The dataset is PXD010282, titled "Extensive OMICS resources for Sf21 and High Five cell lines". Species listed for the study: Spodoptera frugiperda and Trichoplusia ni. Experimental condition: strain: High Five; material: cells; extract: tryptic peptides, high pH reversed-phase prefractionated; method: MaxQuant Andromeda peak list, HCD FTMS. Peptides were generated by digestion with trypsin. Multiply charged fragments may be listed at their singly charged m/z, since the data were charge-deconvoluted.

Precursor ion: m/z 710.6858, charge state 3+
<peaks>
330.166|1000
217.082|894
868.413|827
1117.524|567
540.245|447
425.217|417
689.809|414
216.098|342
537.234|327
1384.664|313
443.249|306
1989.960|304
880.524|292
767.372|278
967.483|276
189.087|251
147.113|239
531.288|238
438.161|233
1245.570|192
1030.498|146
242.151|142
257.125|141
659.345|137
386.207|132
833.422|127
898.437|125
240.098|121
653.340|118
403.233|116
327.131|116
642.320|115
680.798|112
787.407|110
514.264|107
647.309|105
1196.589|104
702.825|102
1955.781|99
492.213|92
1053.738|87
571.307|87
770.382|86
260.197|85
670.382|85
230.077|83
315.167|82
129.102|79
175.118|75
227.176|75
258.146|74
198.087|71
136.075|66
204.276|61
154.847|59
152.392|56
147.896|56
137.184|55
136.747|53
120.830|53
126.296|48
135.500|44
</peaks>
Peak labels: 147.113 y1, 403.233 y3, 531.288 y4, 659.345 y5, 787.407 y6, 1030.498 y8, 1117.524 y9, 1245.570 y10, 217.082 b2, 330.166 b3, 443.249 b4, 571.307 b5, 670.382 b6, 129.102 y1-H2O, 258.146 y2-NH3, 386.207 y3-NH3, 514.264 y4-NH3, 642.320 y5-NH3, 770.382 y6-NH3, 898.437 y7-NH3, 653.340 b6-NH3, 189.087 a2, 198.087 SQ-H2O internal, 216.098 SQ internal, 227.176 LL internal, 242.151 LQ internal, 257.125 QQ internal, 315.167 QVS internal
Rank 1: SELLQVSQQSDQQQQQQK
Reliability: 0.99
Precursor mass error: +0.3 ppm | Intensity explained: 50% | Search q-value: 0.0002 | Protein match: Polyhomeotic-proximal chromatin protein-like isoform X1 (LOC113507882, A0A7E5X2I8) | Location: 335-352